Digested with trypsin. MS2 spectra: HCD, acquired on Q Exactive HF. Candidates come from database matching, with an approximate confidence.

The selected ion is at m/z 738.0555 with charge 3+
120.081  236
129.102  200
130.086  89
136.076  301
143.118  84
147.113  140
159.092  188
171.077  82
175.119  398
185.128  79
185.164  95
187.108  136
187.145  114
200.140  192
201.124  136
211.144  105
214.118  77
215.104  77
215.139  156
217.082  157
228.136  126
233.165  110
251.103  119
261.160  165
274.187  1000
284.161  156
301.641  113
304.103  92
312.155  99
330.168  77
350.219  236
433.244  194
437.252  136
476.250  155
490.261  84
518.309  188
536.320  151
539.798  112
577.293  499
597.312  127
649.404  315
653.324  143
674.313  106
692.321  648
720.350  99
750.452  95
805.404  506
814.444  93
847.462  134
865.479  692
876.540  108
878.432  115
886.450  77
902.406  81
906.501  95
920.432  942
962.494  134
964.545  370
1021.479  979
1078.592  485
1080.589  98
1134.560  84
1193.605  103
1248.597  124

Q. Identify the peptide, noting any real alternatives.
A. VLHSVLTDVNLTDLDTSDVR [99%]

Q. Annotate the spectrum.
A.
175.119,y1
274.187,y2
476.250,y4
577.293,y5
692.321,y6
805.404,y7
920.432,y8
1021.479,y9
1134.560,y10
1248.597,y11
350.219,b3
437.252,b4
536.320,b5
649.404,b6
750.452,b7
865.479,b8
433.244,b8++
964.545,b9
1078.592,b10
539.798,b10++
674.313,y6-H2O
518.309,b5-H2O
847.462,b8-H2O
185.164,a2
187.108,internal-SV
187.145,internal-LT-CO
200.140,internal-NL-CO
214.118,internal-VN
215.104,internal-DV
215.139,internal-LT
217.082,internal-TD
228.136,internal-NL
312.155,internal-LTD-H2O
330.168,internal-LTD